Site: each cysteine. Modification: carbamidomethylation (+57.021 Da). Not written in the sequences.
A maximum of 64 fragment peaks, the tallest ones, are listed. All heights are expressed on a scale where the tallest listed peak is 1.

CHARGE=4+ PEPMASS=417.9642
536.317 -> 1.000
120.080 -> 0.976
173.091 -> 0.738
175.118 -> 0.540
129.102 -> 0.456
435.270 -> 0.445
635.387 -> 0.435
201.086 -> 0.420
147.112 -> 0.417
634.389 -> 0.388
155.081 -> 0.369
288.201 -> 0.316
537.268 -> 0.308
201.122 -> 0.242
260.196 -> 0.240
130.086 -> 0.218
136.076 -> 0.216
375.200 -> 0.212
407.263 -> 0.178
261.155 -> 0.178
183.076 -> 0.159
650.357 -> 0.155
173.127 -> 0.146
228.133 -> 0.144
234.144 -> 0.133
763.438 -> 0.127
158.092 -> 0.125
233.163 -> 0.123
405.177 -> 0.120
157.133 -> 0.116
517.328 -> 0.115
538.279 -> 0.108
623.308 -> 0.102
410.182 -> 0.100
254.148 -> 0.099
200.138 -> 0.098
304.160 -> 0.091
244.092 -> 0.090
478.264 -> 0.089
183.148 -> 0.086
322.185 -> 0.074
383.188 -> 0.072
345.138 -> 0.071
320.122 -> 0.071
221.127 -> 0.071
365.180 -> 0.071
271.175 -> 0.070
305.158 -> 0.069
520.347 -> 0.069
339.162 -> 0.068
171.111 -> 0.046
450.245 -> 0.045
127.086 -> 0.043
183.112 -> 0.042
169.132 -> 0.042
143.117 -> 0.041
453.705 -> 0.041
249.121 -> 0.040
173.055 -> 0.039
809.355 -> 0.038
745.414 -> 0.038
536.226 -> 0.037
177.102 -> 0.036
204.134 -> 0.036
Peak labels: y1 +R 175.12, y2 +F 322.19, y3 +Q 450.25, y4 +S 537.27, y5 +L 650.36, y6 +L 763.44, b7 809.36, b7 2+ 405.18, b8 2+ +P 453.71, y1-NH3 158.09, y2-NH3 305.16, immonium F 120.08
Plausible peptides:
#1 HKGDQQDPLLSQFR (prob. 99%)
PTMs: none; Precursor mass error: -6.1 ppm

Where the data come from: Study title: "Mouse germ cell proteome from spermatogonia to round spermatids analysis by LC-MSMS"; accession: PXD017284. In terms of species, the sample is from Mus musculus. The sample: material: male germ cells; fraction: fraction 2. Enzyme used for proteolysis: trypsin. Acquisition details: instrument Q Exactive HF, fragmentation HCD.